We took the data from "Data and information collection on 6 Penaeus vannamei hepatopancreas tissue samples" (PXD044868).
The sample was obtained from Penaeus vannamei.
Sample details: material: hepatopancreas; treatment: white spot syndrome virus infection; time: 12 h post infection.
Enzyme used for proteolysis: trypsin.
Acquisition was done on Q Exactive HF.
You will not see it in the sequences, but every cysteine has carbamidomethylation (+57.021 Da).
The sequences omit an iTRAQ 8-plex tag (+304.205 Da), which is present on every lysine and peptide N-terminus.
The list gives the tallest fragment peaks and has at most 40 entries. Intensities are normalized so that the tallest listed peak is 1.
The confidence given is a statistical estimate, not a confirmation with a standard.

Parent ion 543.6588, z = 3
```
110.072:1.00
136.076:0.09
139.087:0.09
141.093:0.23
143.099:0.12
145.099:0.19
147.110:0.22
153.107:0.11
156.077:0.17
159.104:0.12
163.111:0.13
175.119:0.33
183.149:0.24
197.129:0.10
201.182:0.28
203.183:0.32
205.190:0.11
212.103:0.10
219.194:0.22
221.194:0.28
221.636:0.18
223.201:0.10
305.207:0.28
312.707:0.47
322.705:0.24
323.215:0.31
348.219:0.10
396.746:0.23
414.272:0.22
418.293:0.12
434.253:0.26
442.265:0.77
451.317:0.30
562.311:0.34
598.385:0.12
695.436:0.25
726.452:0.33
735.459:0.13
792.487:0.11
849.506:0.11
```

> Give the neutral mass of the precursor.
Mass (neutral) 1627.955 Da, computed as (m/z − 1.00728) × 3.

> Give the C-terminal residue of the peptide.
Lysine, symbol K.

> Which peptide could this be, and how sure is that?
HPIQGPPFK (near certain, 99%)

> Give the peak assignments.
- imm(H), 110.07
- b1 2+, 221.64
- cleaved tag, 305.21
- y3 2+, 348.22
- y4 2+, 396.75
- a1, 414.27
- b1, 442.27
- y1, 451.32
- y2, 598.39
- y3, 695.44
- y4, 792.49
- y5, 849.51

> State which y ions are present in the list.
y1, y2, y3, y4 and y5.